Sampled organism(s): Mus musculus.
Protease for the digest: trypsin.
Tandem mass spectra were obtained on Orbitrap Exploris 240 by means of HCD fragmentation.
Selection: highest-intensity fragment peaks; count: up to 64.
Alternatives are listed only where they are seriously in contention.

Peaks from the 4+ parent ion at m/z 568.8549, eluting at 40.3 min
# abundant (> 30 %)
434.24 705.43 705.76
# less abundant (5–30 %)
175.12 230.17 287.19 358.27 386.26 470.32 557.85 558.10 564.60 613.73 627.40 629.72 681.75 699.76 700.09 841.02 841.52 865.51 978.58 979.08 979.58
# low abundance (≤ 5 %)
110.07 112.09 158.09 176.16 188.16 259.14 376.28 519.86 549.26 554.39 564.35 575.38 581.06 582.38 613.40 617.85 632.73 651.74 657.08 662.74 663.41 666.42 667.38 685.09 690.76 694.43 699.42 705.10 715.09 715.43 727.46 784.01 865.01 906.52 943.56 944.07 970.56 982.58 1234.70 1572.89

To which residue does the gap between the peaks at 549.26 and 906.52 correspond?
The gap comes to 357.26. The residue that fits is lysine (K) with a TMT 6/10/11-plex tag, residue mass 357.26.

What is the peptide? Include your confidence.
[TMT6plex]-GVPVK[TMT6plex]VTNIK[TMT6plex]DGTTR, almost certain

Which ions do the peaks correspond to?
y1 175.12 | y4 434.24 | y5 549.26 | y6 906.52 | y9 1234.70 | y9 2+ 617.85 | y11 3+ 564.35 | y13 2+ 944.07 | y13 3+ 629.72 | y14 3+ 662.74 | b1 287.19 | b2 386.26 | b4 582.38 | b5 2+ 470.32 | b6 2+ 519.86 | b8 2+ 627.40 | b10 3+ 575.38 | b11 3+ 613.73 | b12 3+ 632.73 | b13 3+ 666.42 | y1-NH3 158.09 | y2-NH3 259.14 | a2 358.27 | a4 554.39 | parent-NH3 4+ 564.60 | immonium R-NH3 112.09 | cleaved tag 230.17

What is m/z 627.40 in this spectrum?
m/z 627.40 = b8 2+; the first 8 residues (GVPVKVTN), charge 2+.

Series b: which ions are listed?
b1, b2, b4, b5, b6, b8, b10, b11, b12 and b13.

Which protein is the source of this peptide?
Argininosuccinate synthase (Ass1, P16460), residues 230 to 244.

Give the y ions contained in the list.
y1, y4, y5, y6, y9, y11, y13 and y14.